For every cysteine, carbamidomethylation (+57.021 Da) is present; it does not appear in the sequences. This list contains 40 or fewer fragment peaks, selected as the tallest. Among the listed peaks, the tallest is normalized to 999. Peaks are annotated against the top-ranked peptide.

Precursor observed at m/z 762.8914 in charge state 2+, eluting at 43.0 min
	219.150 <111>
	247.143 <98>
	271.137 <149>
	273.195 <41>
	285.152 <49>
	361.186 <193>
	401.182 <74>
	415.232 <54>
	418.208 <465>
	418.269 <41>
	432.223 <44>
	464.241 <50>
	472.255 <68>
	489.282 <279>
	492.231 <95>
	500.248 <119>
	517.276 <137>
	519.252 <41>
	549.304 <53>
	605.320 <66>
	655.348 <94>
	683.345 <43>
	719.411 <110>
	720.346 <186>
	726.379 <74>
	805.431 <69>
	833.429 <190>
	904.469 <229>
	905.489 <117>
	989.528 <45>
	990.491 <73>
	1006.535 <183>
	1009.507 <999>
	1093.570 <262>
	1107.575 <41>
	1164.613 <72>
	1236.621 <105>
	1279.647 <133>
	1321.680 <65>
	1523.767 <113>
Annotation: 1093.570 [y10] | 361.186 [b3] | 1006.535 [y9] | 905.489 [y8] | 219.150 [a2] | 719.411 [y7] | 247.143 [b2] | 1164.613 [y11] | 549.304 [y5] | 432.223 [b4] | 418.269 [y4] | 519.252 [b5]
Leading candidate: FVNASTWGLMLTGK
Confidence in the match: 0.90
PTMs: none; Calculated monoisotopic mass: 1523.7806 Da; Precursor mass error: -8.1 ppm; Intensity explained: 24%; Bonds covered: 8 of 13; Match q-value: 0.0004; Residues the ladder does not order: F1-V2, G8-L9, L11-K14

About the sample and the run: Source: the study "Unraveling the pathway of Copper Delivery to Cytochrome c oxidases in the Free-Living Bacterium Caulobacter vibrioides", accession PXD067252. The sample analysed here came from Caulobacter vibrioides NA1000. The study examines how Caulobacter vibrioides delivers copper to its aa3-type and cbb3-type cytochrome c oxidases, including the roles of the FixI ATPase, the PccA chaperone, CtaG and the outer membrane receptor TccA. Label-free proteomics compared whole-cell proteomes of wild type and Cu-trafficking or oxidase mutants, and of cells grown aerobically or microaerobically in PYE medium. Experimental condition: strain: NA1000; material: whole cells. Peptides were produced with trypsin as the protease. Mass spectrometer: timsTOF Pro.